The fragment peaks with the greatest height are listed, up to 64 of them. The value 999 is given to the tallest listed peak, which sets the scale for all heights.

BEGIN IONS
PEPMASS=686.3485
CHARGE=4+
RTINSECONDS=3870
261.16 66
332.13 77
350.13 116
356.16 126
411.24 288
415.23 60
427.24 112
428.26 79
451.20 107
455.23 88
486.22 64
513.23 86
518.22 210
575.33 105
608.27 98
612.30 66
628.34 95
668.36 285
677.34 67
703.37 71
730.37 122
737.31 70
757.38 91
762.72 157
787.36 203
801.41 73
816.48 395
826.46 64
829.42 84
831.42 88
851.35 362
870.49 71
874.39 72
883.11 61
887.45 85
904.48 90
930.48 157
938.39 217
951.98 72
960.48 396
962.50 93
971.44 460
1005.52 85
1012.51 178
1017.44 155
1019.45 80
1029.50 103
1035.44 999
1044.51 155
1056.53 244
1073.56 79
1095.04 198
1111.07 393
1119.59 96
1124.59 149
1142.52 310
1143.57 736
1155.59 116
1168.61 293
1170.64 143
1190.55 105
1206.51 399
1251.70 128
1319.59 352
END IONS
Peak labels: y5+ 608.27; y6+ +E 737.31; y7+ +N 851.35; y8+ +S 938.39; y9+ +P 1035.44; y9++ 518.22; y11+ +GN 1206.51; y12+ +L 1319.59; y17++ 951.98; y20++ +TNA 1095.04; y20+++ 730.37; y21++ +P 1143.57; y21+++ 762.72; y4-CH4SO+ 415.23; y7-CH4SO+ 787.36; y8-CH4SO+ 874.39; y9-CH4SO+ 971.44; y9-H2O+ 1017.44; y9-CH4SO++ 486.22; int(PTNAE) 513.23; int(PTNAEV) 612.30
Candidate: ALGTNPTNAEVKKVLGNPSNEEM[Oxidation]NAK, strong, 90%
Modified residues: oxidation on M23
Calculated mass: 2741.3654 Da
Precursor error: -0.2 ppm
Intensity explained: 46%

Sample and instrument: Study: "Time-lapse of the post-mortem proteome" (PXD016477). Sample from Mus musculus. Experimental condition: strain: CBB6F1; material: mandible (dentary); genotype: wild type; treatment: post-mortem at 21 °C; time: 24 h post-mortem. Proteins were proteolysed with trypsin. What were the spectra measured on? Q Exactive.